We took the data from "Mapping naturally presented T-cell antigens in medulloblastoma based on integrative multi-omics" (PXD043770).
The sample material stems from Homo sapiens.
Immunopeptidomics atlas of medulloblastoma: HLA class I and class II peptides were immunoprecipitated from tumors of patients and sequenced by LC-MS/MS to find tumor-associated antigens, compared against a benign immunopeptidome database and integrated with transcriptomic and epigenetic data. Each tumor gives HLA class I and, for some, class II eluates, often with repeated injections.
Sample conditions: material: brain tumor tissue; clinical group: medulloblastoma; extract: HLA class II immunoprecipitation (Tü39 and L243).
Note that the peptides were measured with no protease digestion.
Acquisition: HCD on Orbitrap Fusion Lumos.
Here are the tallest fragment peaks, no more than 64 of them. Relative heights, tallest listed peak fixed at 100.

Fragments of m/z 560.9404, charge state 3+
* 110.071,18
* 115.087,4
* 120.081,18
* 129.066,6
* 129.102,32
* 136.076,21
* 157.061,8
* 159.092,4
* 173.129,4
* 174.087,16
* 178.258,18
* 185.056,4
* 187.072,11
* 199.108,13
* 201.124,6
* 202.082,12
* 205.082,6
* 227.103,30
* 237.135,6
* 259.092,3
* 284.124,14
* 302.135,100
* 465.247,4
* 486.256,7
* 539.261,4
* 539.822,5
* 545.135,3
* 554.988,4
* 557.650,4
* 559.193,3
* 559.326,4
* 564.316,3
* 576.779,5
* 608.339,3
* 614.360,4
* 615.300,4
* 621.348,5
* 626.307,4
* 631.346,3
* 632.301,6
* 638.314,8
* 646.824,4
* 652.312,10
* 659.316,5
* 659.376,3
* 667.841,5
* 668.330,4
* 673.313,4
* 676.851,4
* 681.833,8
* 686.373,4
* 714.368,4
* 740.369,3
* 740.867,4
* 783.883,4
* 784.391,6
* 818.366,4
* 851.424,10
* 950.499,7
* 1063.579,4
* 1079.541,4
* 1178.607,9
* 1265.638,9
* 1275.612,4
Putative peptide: NSDIVHVEKEEVPEG (fairly high)
Modifications: none
Elemental formula: C71H113N19O28
Precursor error: -0.5 ppm
Cleavages seen: 6 of 14
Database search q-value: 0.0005
Precursor neutral mass: 1679.799 Da
Assignments:
m/z 110.071: immonium H
m/z 174.087: a2
m/z 185.056: b2-NH3
m/z 187.072: y2-H2O
m/z 202.082: b2
m/z 205.082: y2
m/z 284.124: y3-H2O
m/z 302.135: y3
m/z 465.247: internal DIVH
m/z 486.256: internal VEKE
m/z 576.779: y10^2
m/z 626.307: y11^2
m/z 632.301: b11-NH3^2
m/z 681.833: b12-NH3^2
m/z 740.369: y13^2
m/z 740.867: y13^2 13C
m/z 783.883: y14^2
m/z 784.391: y14^2 13C